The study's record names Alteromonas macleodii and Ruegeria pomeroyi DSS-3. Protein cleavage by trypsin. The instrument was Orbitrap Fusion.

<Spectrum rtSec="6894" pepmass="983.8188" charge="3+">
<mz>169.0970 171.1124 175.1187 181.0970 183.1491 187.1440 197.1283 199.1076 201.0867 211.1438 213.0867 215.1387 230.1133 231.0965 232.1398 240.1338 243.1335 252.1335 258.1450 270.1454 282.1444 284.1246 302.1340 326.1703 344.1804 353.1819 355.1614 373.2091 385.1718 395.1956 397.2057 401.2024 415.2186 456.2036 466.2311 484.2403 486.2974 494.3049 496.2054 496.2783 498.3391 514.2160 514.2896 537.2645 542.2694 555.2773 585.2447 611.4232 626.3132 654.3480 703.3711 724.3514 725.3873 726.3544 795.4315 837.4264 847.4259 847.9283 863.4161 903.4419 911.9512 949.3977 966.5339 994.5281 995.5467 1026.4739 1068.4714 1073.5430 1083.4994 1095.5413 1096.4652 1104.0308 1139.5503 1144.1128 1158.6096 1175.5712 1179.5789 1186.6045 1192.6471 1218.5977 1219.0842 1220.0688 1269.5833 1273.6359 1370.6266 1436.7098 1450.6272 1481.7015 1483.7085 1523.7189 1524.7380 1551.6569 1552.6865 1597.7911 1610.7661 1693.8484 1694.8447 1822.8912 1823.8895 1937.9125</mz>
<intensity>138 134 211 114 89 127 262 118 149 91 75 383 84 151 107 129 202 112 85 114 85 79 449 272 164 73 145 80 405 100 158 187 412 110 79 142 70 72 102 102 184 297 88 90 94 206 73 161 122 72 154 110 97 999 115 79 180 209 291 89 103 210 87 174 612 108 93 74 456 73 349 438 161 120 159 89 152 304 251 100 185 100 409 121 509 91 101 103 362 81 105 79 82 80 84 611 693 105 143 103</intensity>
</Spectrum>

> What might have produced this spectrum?
LTEAVSAAPTADEPILTWGYHPSFYGR (0.99)

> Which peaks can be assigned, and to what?
175.1187 = y(1); 232.1398 = y(2); 542.2694 = y(4); 726.3544 = y(6); 863.4161 = y(7); 1026.4739 = y(8); 1083.4994 = y(9); 1269.5833 = y(10); 1370.6266 = y(11); 1483.7085 = y(12); 1693.8484 = y(14); 847.4259 = y(14) 2+; 1822.8912 = y(15); 911.9512 = y(15) 2+; 1937.9125 = y(16); 1104.0308 = y(19) 2+; 1139.5503 = y(20) 2+; 215.1387 = b(2); 344.1804 = b(3); 415.2186 = b(4); 514.2896 = b(5); 903.4419 = y(15)-NH3 2+; 197.1283 = b(2)-H2O; 326.1703 = b(3)-H2O; 397.2057 = b(4)-H2O; 496.2783 = b(5)-H2O; 654.3480 = b(7)-H2O; 725.3873 = b(8)-H2O; 994.5281 = b(11)-H2O; 187.1440 = a(2); 169.0970 = internal-AP; 171.1124 = internal-AV; 181.0970 = internal-PT-H2O; 183.1491 = internal-PI-CO; 199.1076 = internal-PT; 201.0867 = internal-EA; 211.1438 = internal-PI; 213.0867 = internal-TE-H2O; 230.1133 = internal-SAA; 231.0965 = internal-TE; 240.1338 = internal-AAP; 252.1335 = internal-APT-H2O; 258.1450 = internal-AVS; 270.1454 = internal-APT; 284.1246 = internal-TEA-H2O; 302.1340 = internal-TEA; 385.1718 = internal-PTAD; 401.2024 = internal-TEAV; 514.2160 = internal-PTADE; 847.9283 = y(14) 2+ iso1; 1694.8447 = y(14) iso1; 1823.8895 = y(15) iso1
Further peaks fit a co-eluting peptide: ELLSSYDYPGDDIPIIR [z=2] - 243.1335 = b(2); 498.3391 = y(4); 611.4232 = y(5); 995.5467 = y(9); 1158.6096 = y(10); 1273.6359 = y(11); 1436.7098 = y(12); 1610.7661 = y(14)